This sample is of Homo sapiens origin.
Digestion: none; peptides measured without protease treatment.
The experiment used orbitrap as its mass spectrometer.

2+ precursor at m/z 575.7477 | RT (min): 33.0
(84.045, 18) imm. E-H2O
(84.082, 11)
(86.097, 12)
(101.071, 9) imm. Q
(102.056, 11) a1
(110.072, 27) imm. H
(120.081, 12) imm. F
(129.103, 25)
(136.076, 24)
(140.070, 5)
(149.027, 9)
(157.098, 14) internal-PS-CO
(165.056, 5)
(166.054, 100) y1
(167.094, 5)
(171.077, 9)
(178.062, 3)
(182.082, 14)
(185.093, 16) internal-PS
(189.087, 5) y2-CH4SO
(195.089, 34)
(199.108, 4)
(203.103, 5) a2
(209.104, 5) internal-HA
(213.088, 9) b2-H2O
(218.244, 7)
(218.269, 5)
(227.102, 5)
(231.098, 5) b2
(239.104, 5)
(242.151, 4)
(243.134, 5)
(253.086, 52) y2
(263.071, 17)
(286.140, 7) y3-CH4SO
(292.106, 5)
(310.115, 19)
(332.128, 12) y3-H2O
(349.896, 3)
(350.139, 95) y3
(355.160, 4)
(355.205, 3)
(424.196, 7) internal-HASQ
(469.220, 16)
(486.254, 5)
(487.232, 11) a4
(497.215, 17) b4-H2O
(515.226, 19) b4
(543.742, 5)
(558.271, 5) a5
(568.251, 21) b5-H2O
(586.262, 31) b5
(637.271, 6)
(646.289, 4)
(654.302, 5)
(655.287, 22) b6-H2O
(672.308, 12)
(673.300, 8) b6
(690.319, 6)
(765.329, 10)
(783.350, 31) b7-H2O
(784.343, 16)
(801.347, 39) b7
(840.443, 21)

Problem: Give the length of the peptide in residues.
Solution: 10 residues in total.

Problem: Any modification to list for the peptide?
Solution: Yes. Present: oxidation on M10.

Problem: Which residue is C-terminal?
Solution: Methionine (M)

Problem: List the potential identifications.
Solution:
* ETFHASQPSM[+15.9949], probability 0.99

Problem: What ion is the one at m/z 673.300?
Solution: m/z 673.300, ion b6, the first 6 residues (ETFHAS), charge 1+.